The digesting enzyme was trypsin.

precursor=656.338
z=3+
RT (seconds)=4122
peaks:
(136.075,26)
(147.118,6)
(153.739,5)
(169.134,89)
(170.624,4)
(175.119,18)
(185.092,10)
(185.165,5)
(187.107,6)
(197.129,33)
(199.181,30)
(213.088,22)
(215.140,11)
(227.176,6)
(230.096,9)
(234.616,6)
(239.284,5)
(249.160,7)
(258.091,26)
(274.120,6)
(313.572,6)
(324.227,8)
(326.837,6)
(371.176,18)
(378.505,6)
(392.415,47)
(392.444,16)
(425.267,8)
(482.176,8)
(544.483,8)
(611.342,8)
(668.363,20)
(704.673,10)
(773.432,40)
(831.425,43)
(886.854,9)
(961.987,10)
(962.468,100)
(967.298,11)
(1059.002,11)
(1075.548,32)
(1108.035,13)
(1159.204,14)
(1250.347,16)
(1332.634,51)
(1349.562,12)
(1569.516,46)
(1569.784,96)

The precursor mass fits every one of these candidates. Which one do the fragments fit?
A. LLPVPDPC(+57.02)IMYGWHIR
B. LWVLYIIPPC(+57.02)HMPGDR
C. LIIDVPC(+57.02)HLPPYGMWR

A. The number of matched b and y ions is 10 for A, 1 for B and 2 for C.

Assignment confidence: high
Annotation: Imm-Y 136.075 | y(1) 175.119 | a(2) 199.181 | b(2) 227.176 | b(3) 324.227 | int(PC(+57.02)I) 371.176 | y(3) 425.267 | y(4) 611.342 | y(5) 668.363 | y(6) 831.425 | y(7) 962.468 | y(8) 1075.548 | y(10) 1332.634